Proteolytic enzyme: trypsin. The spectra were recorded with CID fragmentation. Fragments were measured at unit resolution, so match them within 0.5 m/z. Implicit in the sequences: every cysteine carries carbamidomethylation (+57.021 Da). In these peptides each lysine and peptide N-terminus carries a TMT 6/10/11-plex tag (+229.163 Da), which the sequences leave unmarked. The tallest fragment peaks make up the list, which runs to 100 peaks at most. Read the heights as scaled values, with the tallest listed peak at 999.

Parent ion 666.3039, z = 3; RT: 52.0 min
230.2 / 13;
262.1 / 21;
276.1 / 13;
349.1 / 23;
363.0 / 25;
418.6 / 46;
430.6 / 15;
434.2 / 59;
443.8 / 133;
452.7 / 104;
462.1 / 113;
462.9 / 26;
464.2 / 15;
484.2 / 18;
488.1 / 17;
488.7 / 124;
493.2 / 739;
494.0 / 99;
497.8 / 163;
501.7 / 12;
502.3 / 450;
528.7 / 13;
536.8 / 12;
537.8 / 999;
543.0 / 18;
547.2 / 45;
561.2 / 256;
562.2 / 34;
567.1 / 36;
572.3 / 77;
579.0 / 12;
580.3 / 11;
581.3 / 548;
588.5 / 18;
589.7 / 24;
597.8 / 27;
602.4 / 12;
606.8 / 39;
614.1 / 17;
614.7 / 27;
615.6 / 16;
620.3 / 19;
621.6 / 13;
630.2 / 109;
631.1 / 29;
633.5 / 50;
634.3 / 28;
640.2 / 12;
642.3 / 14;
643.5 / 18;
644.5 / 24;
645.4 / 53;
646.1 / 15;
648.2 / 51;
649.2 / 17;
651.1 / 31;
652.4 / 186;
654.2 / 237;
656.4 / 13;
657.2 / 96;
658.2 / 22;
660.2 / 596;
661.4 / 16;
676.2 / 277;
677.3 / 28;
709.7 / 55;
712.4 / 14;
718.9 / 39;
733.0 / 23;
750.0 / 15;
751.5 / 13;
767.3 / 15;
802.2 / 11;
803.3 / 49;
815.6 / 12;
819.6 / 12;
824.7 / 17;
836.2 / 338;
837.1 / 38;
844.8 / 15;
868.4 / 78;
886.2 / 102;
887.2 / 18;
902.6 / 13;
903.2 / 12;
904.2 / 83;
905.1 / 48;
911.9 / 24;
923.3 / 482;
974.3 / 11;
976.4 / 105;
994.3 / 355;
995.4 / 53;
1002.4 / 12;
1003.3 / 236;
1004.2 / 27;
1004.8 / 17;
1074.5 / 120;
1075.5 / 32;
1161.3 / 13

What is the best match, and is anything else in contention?
TVDEETVASCDPDSSR
Match confidence: 0.99
Other possibilities: none

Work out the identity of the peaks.
262.1 y2
349.1 y3
418.6 y7 2+
452.7 b6 2+
462.1 y8 2+
488.7 y9-H2O 2+
497.8 y9 2+
502.3 b7 2+
537.8 b8 2+
547.2 y10 2+
561.2 y5
562.2 y5 13C
572.3 b9-H2O 2+
581.3 b9 2+
597.8 y11 2+
652.4 b10-H2O 2+
660.2 parent-H2O 3+
676.2 y6
677.3 y6 13C
709.7 b11-H2O 2+
718.9 b11 2+
803.3 b5
836.2 y7
837.1 y7 13C
868.4 b14 2+
886.2 b6-H2O
887.2 b6-H2O 13C
904.2 b6
905.1 b6 13C
911.9 b15 2+
923.3 y8
994.3 y9
995.4 y9 13C
1003.3 b7
1004.2 b7 13C
1074.5 b8
1075.5 b8 13C

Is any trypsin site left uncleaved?
The peptide contains none.

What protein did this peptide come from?
DnaJ homolog subfamily C member 16 (Dnajc16, Q80TN4), residues 714 to 729.

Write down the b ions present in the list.
b5, b6, b7, b8, b9, b11, b14 and b15.

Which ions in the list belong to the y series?
y2, y3, y5, y6, y7, y8, y9, y10 and y11.